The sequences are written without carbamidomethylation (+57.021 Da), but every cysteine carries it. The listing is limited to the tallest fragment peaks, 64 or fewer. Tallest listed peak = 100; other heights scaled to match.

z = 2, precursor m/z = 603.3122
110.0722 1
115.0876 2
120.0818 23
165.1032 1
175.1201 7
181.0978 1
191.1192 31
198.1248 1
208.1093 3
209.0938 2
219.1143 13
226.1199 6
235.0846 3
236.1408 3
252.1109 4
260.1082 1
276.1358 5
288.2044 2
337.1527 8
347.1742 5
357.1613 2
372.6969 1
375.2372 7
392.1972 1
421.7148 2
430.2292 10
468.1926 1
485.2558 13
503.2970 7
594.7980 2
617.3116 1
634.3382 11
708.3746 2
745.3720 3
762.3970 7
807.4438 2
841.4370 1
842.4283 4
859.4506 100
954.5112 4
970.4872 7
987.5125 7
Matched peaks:
120.0818,imm. F
175.1201,y1
191.1192,a2
198.1248,internal QP-28
219.1143,b2
226.1199,internal QP
260.1082,internal QM
276.1358,internal FQ
288.2044,y2
347.1742,b3
357.1613,internal PQM
372.6969,y6-18^2
375.2372,y3
421.7148,y7-17^2
430.2292,y7^2
485.2558,y8-18^2
503.2970,y4
594.7980,prec-17^2
617.3116,y5-17
634.3382,y5
745.3720,y6-17
762.3970,y6
841.4370,y7-18
842.4283,y7-17
859.4506,y7
970.4872,y8-17
987.5125,y8
Proposed peptide: AFQPQMQSLR
P(correct): 99%
PTMs: none
Error: +6.3 ppm
Backbone bonds with an ion: 8 of 9
Source protein: Beta-crystallin B1 (CRYBB1, P53674)
Organism: Homo sapiens
Residues the ladder does not order: A1-F2

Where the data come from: Species of origin: Homo sapiens. MS2 fragmentation method: HCD.